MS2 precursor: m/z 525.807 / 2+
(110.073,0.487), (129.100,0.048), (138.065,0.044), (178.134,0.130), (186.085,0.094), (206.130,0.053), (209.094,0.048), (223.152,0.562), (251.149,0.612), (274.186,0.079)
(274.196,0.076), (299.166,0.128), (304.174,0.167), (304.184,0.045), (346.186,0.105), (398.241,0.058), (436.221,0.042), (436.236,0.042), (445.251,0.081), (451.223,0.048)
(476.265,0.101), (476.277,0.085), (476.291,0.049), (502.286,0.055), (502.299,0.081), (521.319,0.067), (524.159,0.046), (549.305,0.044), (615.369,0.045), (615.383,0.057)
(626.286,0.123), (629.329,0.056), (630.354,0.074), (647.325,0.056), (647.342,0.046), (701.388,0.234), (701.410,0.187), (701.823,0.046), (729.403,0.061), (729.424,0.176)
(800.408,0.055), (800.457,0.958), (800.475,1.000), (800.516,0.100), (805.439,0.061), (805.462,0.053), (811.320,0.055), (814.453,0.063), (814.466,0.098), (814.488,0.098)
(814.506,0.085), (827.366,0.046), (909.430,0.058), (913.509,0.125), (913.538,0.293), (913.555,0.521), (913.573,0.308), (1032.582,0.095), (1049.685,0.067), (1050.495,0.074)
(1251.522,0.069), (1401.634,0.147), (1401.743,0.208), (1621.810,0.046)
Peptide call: HLANIVERV
Estimated confidence: 0.90
Calculated monoisotopic mass: 1049.5982 Da
Backbone bonds with an ion: 6 of 8
Precursor neutral mass: 1049.599 Da
Labelled peaks: y7 = 800.457 | b2 = 251.149 | a2 = 223.152 | y8 = 913.555 | H immonium = 110.073 | y6 = 729.424 | b3-18 = 304.174 | int(AN) = 186.085 | y4 = 502.299 | y2 = 274.186 | a5 = 521.319 | int(ANIV) = 398.241 | y5 = 615.383 | b5 = 549.305 | b4 = 436.236

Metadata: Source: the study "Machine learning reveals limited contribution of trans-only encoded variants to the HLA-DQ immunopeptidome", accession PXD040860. The biological material was derived from Homo sapiens. The sample: run type: fraction series; strain: IHW09052; material: HLA-homozygous B lymphoblastoid cells; medium: RPMI with 15% fetal bovine serum and sodium pyruvate; extract: HLA-DQ-bound peptides (SPVL3 antibody affinity eluate); fraction: RP-HPLC fraction 19. Data were acquired on peptides that had not been treated with a protease. These spectra were measured on TripleTOF 5600.